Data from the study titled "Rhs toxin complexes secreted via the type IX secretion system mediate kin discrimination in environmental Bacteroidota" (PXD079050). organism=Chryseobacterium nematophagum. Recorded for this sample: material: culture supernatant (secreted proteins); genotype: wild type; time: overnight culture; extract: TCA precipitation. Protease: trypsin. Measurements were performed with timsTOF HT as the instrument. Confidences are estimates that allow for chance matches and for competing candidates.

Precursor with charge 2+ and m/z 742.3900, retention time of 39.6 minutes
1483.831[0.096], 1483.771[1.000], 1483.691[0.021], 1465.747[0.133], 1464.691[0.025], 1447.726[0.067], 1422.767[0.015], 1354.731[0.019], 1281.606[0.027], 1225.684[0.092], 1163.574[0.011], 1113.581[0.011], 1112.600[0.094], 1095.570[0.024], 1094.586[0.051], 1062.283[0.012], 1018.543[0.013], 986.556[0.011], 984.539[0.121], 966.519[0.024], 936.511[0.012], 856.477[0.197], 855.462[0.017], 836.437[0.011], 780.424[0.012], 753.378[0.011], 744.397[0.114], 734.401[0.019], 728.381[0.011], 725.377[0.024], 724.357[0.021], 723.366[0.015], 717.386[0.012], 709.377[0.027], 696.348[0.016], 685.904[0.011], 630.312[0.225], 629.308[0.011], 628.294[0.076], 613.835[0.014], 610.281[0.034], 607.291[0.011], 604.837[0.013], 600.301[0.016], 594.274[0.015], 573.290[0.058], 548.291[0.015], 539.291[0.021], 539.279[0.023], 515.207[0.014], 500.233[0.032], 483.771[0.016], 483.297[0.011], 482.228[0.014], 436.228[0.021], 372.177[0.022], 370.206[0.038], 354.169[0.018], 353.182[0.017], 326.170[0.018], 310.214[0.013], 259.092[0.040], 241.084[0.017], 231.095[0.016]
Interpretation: EEIQQILGHNFR, probability 99%
Molecular formula: C65H102N20O20
Theoretical neutral mass: 1482.7579 Da
Precursor error: +5.1 ppm
Intensity explained: 69%
Backbone bonds with an ion: 8 of 11
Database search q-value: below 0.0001
Protein match: dITP/XTP pyrophosphatase (rdgB, A0A3M7L966)
Residues: 16-27
Species: Chryseobacterium nematophagum
Measured neutral mass: 1482.765 Da
Residues whose order the peaks leave open: N10-R12
Ion assignments: 436.228 is y3 | 573.290 is y4 | 630.312 is y5 | 856.477 is y7 | 984.539 is y8 | 1112.600 is y9 | 1225.684 is y10 | 1354.731 is y11 | 259.092 is b2 | 372.177 is b3 | 500.233 is b4 | 628.294 is b5 | 1095.570 is y9-NH3 | 548.291 is y9-NH3++ | 604.837 is y10-NH3++ | 241.084 is b2-H2O | 354.169 is b3-H2O | 482.228 is b4-H2O | 610.281 is b5-H2O | 723.366 is b6-H2O | 724.357 is b6-NH3 | 231.095 is a2 | 600.301 is a5 | 1483.771 is parent | 370.206 is internal IQQ | 483.297 is internal IQQI